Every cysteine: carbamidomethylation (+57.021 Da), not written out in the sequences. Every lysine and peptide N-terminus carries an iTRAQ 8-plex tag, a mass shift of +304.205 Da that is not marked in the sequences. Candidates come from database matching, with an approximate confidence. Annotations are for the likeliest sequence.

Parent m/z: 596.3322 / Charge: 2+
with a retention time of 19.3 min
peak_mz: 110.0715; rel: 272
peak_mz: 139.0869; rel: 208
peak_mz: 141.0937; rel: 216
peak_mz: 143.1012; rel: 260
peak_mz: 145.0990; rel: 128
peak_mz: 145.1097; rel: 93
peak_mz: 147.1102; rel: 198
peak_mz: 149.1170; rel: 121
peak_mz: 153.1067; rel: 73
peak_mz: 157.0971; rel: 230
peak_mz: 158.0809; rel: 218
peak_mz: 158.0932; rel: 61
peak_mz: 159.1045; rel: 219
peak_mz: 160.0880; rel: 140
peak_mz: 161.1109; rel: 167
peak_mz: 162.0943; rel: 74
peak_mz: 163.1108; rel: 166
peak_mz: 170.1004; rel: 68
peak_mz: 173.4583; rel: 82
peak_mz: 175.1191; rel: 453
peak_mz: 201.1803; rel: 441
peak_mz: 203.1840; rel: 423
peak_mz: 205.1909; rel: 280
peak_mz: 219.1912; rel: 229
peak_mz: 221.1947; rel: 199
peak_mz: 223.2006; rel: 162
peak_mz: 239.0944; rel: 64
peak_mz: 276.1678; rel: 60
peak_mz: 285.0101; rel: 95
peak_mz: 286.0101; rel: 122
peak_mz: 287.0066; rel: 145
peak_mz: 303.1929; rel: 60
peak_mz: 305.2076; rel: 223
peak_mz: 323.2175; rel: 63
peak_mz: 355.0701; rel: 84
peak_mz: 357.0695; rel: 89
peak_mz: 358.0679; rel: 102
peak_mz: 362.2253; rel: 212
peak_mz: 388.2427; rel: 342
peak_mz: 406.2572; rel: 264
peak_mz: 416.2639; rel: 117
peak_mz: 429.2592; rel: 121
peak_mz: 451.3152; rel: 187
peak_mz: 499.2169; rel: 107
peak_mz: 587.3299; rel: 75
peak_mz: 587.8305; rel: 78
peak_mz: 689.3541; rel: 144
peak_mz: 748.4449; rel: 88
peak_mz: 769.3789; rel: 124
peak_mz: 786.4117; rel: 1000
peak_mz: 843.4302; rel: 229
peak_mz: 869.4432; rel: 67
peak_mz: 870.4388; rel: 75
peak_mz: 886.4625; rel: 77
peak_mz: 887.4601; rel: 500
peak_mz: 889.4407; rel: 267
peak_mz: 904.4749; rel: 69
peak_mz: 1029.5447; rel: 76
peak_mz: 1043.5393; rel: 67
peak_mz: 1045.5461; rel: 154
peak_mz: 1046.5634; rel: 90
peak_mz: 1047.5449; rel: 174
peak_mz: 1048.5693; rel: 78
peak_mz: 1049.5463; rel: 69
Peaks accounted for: 786.4117 = y7+, 175.1191 = y1+, 406.2572 = b1+, 689.3541 = y6+, 769.3789 = y7-NH3+, 416.2639 = y3+, 499.2169 = internal-PGSEQ, 587.8305 = p-NH3++, 886.4625 = b6-H2O+, 587.3299 = p-H2O++, 904.4749 = b6+, 158.0932 = y1-NH3+
Top candidate: TPGSEQIR
Assignment confidence: 98%
Close rivals: none close
PTMs: only the fixed ones; Error: -5.3 ppm; Matched intensity: 23%; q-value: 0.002; Precursor neutral mass: 1190.650 Da; Specificity: one end was not made by the enzyme

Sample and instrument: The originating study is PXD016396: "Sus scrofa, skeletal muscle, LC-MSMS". The origin of the sample is Sus scrofa domesticus. Weaned piglets were fed a control diet (1.31% lysine), a lysine-deficient diet (0.83%), or a lysine-deficient diet followed by rescue with the control level, to test whether satellite cells and the mTORC1 pathway mediate lysine-driven muscle growth. Longissimus dorsi muscle from day 28 was analysed by 8-plex iTRAQ proteomics, with the three diet groups multiplexed in each run. Experimental condition: run type: fraction series; strain: Duroc x Landrace x Large White crossbred; material: longissimus dorsi skeletal muscle; multiplexed diets: control (1.31% lysine), lysine deficiency (0.83% lysine), lysine rescue, pooled reference; fraction: 8. Protein cleavage by trypsin. Setup: Orbitrap Fusion, HCD.